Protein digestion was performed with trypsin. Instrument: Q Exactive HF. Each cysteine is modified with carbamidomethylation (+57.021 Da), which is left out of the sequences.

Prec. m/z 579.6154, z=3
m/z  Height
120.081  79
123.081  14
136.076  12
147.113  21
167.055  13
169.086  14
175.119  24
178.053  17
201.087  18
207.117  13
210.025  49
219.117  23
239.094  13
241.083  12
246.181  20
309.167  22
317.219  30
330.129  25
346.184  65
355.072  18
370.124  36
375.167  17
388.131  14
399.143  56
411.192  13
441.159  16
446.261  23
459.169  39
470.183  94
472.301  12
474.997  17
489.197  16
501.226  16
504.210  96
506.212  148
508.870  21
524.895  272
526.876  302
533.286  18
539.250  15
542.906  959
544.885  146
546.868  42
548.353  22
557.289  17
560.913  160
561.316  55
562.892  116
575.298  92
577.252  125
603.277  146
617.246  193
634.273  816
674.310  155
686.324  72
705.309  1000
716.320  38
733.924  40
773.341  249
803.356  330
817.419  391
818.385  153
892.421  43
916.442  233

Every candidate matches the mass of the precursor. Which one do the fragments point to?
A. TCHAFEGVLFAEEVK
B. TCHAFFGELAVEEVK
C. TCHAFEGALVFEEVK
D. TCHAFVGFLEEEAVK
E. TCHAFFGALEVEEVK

D, which is TCHAFVGFLEEEAVK. Matched b and y ions stand at 7 for A, 6 for B, 6 for C, 12 for D and 6 for E.

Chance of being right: 99%
Identified fragments: 147.113 = y1, 246.181 = y2, 317.219 = y3, 446.261 = y4, 575.298 = y5, 817.419 = y7, 818.385 = y14²⁺, 399.143 = b3, 470.183 = b4, 617.246 = b5, 716.320 = b6, 773.341 = b7, 557.289 = y5-H2O, 686.324 = y6-H2O, 330.129 = EEA internal, 370.124 = EEE-H2O internal, 388.131 = EEE internal, 459.169 = EEEA internal, 120.081 = immonium F